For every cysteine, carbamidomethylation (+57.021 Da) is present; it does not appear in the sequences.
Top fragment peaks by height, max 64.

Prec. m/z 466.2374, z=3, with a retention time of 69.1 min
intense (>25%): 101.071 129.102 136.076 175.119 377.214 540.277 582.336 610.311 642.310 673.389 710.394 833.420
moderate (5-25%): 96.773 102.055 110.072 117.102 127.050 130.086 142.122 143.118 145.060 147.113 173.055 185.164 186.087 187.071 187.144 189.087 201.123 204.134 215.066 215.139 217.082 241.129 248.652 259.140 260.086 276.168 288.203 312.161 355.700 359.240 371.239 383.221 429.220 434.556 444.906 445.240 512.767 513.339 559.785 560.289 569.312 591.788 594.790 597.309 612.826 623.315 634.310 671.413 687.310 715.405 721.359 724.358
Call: DGSLGRDEAHALR (prob. 85%) or anything else (prob. 15%)
Monoisotopic mass: 1395.6855 Da; Share of listed intensity explained: 15%; Measured neutral mass: 1395.690 Da; Peptide ends: one end was not made by the enzyme; Order not fixed by the main ion series: D1-G2, G5-A9
Explained peaks: 102.055 imm(E); 110.072 imm(H); 145.060 a2; 173.055 b2; 175.119 y1; 248.652 y4++; 260.086 b3; 288.203 y2; 359.240 y3; 512.767 y9++; 569.312 y10++; 612.826 y11++

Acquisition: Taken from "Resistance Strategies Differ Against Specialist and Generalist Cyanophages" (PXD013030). Conditions of this sample: organism: Synechococcus; treatment: cyanophage infection. For digestion, trypsin was used. Mass spectrometer: Q Exactive. Fragmentation method: HCD.